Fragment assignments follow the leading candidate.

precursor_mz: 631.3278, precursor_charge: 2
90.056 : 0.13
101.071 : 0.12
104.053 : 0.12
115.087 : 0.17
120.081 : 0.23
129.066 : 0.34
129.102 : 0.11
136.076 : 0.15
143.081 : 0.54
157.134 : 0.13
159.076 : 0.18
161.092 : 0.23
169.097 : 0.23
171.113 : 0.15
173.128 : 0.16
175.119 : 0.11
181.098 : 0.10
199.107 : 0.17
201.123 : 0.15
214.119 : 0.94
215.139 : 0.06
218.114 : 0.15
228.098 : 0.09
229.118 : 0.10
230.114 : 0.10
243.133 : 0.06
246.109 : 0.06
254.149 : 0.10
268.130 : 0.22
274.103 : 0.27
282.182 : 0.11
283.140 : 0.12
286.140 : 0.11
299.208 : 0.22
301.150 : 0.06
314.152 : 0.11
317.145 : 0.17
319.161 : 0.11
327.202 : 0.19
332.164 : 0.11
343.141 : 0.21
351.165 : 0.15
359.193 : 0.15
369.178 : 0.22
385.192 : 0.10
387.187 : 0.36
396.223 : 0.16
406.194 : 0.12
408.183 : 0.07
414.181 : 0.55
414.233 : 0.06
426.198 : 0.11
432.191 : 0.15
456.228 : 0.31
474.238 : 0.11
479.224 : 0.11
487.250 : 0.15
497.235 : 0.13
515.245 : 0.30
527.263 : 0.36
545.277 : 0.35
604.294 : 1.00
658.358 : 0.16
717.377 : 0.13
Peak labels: 90.056 = y1 | 161.092 = y2 | 218.114 = y3 | 319.161 = y4 | 406.194 = y5 | 604.294 = y7 | 717.377 = y8 | 143.081 = b2 | 214.119 = b3 | 327.202 = b4 | 414.233 = b5 | 545.277 = b6 | 658.358 = b7 | 301.150 = y4-H2O | 396.223 = b5-H2O | 527.263 = b6-H2O | 115.087 = a2 | 299.208 = a4 | 228.098 = internal STG-H2O | 230.114 = internal TGA | 246.109 = internal STG | 268.130 = internal PTS-H2O | 286.140 = internal PTS | 314.152 = internal LSM-H2O | 317.145 = internal STGA | 332.164 = internal LSM | 387.187 = internal PTST | 515.245 = internal PTSTGA | 104.053 = M immonium
Hits:
1. AAALSMIPTSTGAA, 0.99
Modified residues: none
Elemental formula: C53H92N14O19S
Mass error: +2.1 ppm
Explained intensity: 55%
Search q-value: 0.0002
Precursor neutral mass: 1260.641 Da
Peptide ends: one end was not made by the enzyme

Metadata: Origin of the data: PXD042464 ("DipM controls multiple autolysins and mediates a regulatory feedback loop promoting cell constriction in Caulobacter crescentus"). The origin of the sample is Caulobacter vibrioides. Sample details: strain: NA1000 derivative; material: cells; extract: anti-FLAG co-immunoprecipitation after formaldehyde crosslinking. enzyme=trypsin. Mass spectrometer Q Exactive Plus, fragmentation HCD.